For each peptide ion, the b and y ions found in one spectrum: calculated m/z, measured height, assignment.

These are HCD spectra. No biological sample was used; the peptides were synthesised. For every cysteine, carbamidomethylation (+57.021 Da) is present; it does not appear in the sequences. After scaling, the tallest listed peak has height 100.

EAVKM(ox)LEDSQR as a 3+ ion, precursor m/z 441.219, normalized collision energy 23
* 175.119,4 y1
* 195.608,3 y3++
* 201.087,3 b2
* 253.122,5 y4++
* 303.178,6 y2
* 317.643,2 y5++
* 374.185,3 y6++
* 390.210,26 y3
* 447.703,3 y7++
* 505.237,100 y4
* 511.750,35 y8++
* 561.285,20 y9++
* 596.803,5 y10++
* 634.279,20 y5
* 747.363,2 y6

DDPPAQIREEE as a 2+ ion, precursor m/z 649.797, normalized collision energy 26
* 148.060,3 y1
* 231.061,1 b2
* 328.114,2 b3
* 486.243,3 y8++
* 534.770,100 y9++
* 562.247,2 y4
* 675.331,2 y5
* 803.389,2 y6
* 874.427,2 y7
* 971.479,12 y8
* 1068.532,2 y9

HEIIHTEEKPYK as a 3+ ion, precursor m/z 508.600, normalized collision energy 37
* 147.113,49 y1
* 247.142,7 b4++
* 267.109,92 b2
* 310.176,28 y2
* 315.672,38 b5++
* 366.195,15 b6++
* 380.193,94 b3
* 407.229,88 y3
* 430.717,11 b7++
* 447.732,5 y7++
* 493.277,100 b4
* 495.238,12 b8++
* 516.261,14 y8++
* 535.324,18 y4
* 559.285,11 b9++
* 572.803,3 y9++
* 607.812,4 b10++
* 630.336,15 b5
* 664.366,13 y5
* 689.344,3 b11++
* 693.867,4 y11++
* 731.383,3 b6
* 793.409,15 y6
* 860.426,5 b7
* 894.457,31 y7
* 989.469,9 b8
* 1031.516,7 y8
* 1144.600,1 y9

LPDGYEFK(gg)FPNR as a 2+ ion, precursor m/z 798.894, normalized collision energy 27
* 175.119,6 y1
* 326.171,7 b3
* 386.215,21 y3
* 533.283,26 y4
* 546.256,5 b5
* 693.826,5 y10++
* 742.352,100 y11++
* 775.421,15 y5
* 922.489,19 y6
* 1051.532,25 y7
* 1064.505,8 b8
* 1211.573,7 b9
* 1271.617,12 y9
* 1386.644,19 y10

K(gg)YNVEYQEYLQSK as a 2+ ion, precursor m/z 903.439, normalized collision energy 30
* 147.113,16 y1
* 234.145,65 y2
* 362.203,55 y3
* 406.208,63 b2
* 475.287,63 y4
* 520.251,60 b3
* 584.767,5 b8++
* 619.320,50 b4
* 638.351,67 y5
* 666.299,3 b9++
* 748.362,29 b5
* 767.393,42 y6
* 895.452,52 y7
* 911.426,17 b6
* 1039.484,16 b7
* 1058.515,84 y8
* 1168.527,16 b8
* 1187.558,100 y9
* 1286.626,42 y10
* 1331.590,12 b9
* 1400.669,82 y11
* 1444.674,7 b10
* 1563.733,16 y12

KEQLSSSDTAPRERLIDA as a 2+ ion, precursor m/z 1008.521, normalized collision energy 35
* 258.145,5 b2
* 386.203,11 b3
* 499.287,7 b4
* 571.320,22 y10++
* 586.320,5 b5
* 587.351,11 y5
* 672.349,2 y12++
* 673.352,3 b6
* 715.350,2 b13++
* 715.865,3 y13++
* 716.394,5 y6
* 759.381,3 y14++
* 760.384,3 b7
* 793.400,11 b14++
* 815.923,3 y15++
* 849.942,3 b15++
* 875.411,29 b8
* 879.953,19 y16++
* 906.484,8 b16++
* 944.474,6 y17++
* 963.998,100 b17++
* 969.548,4 y8
* 1047.495,3 b10
* 1141.632,15 y10

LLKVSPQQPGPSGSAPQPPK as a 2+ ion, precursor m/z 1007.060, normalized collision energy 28
* 227.175,2 b2
* 244.166,7 y2
* 341.218,100 y3
* 355.270,11 b3
* 454.339,36 b4
* 541.371,42 b5
* 566.330,26 y5
* 637.367,5 y6
* 724.399,3 y7
* 736.878,11 y15++
* 766.482,8 b7
* 780.394,12 y16++
* 781.420,3 y8
* 829.928,3 y17++
* 885.481,3 b18++
* 893.976,29 y18++
* 894.541,57 b8
* 950.518,2 y19++
* 965.505,7 y10
* 991.594,2 b9
* 1022.527,7 y11
* 1119.579,87 y12
* 1247.638,6 y13
* 1376.753,3 b14
* 1447.790,9 b15
* 1472.749,39 y15
* 1559.781,18 y16
* 1658.850,2 y17
* 1672.902,15 b17

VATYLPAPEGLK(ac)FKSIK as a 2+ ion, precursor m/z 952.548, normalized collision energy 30
* 147.113,3 y1
* 171.113,7 b2
* 272.160,21 b3
* 347.229,6 y3
* 435.224,14 b4
* 548.308,11 b5
* 594.853,26 y10++
* 622.392,5 y5
* 630.372,3 y11++
* 678.898,26 y12++
* 715.390,1 b13++
* 735.440,12 y13++
* 792.498,5 y6
* 962.603,8 y8
* 1188.699,32 y10
* 1259.736,6 y11
* 1356.789,100 y12
* 1469.873,6 y13

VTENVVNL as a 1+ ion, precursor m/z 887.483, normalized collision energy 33
* 201.123,22 b2
* 246.145,8 y2
* 330.166,7 b3
* 345.213,4 y3
* 444.209,100 b4
* 444.282,5 y4
* 543.277,75 b5
* 642.346,11 b6
* 756.389,4 b7

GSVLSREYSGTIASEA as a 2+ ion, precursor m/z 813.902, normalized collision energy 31
* 145.061,2 b2
* 219.098,26 y2
* 244.129,16 b3
* 306.130,44 y3
* 357.213,9 b4
* 377.167,22 y4
* 490.251,7 y5
* 518.757,8 b10++
* 569.280,34 b11++
* 600.346,14 b6
* 625.822,9 b12++
* 648.320,7 y7
* 661.341,10 b13++
* 704.857,6 b14++
* 729.389,18 b7
* 892.452,47 b8
* 979.484,30 b9
* 1036.506,22 b10
* 1137.553,100 b11
* 1250.638,77 b12
* 1270.591,19 y12
* 1321.675,81 b13
* 1383.675,7 y13
* 1408.707,24 b14

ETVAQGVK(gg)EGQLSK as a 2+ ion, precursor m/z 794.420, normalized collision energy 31
* 147.113,9 y1
* 231.098,22 b2
* 234.145,26 y2
* 330.166,21 b3
* 347.229,14 y3
* 401.203,17 b4
* 452.248,2 y7++
* 475.287,5 y4
* 501.783,3 y8++
* 529.262,5 b5
* 530.293,6 y9++
* 532.309,31 y5
* 557.280,6 b10++
* 586.283,7 b6
* 594.323,9 y10++
* 629.841,24 y11++
* 661.352,29 y6
* 679.375,14 y12++
* 685.352,4 b7
* 729.899,4 y13++
* 903.489,55 y7
* 927.489,3 b8
* 1002.558,19 y8
* 1056.532,2 b9
* 1059.579,100 y9
* 1113.553,1 b10
* 1187.638,23 y10
* 1241.612,4 b11
* 1258.675,35 y11
* 1354.696,1 b12
* 1357.743,4 y12